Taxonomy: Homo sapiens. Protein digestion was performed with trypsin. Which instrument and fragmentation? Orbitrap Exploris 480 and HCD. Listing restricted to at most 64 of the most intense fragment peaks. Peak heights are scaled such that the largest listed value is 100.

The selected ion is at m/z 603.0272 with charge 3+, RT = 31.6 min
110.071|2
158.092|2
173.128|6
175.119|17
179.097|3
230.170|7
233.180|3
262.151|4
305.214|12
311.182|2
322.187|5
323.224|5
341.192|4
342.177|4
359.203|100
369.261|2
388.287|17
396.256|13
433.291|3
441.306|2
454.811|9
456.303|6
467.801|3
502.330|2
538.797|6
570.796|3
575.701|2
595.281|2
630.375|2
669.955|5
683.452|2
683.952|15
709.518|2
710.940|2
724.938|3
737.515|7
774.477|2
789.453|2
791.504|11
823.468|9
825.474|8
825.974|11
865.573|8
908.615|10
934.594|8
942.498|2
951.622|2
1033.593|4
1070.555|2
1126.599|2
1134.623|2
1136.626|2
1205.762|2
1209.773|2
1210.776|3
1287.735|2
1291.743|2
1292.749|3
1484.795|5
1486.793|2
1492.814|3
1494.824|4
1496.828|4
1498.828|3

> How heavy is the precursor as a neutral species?
1806.060 Da. Working: subtract the proton mass 1.00728 from the m/z, then multiply by 3.

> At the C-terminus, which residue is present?
That is arginine (R).

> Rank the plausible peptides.
[TMTpro]-K[TMTpro]QC[Trioxidation]K[TMTpro]PSR
Chance of being right: 90%

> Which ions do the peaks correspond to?
359.203 y_3; 175.119 y_1; 396.256 y_4 2+; 305.214 tag ion; 791.504 y_4; 865.573 b_2; 737.515 b_1; 262.151 y_2; 341.192 y_3-H2O; 342.177 y_3-NH3; 724.938 b_4 2+; 433.291 b_2 2+; 942.498 y_5; 369.261 b_1 2+; 709.518 a_1; 774.477 y_4-NH3; 1070.555 y_6; 158.092 y_1-NH3

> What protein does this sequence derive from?
Insulin-like growth factor-binding protein 5 (IGFBP5, P24593), residues 228 to 234.

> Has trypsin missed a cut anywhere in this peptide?
1, located after K1.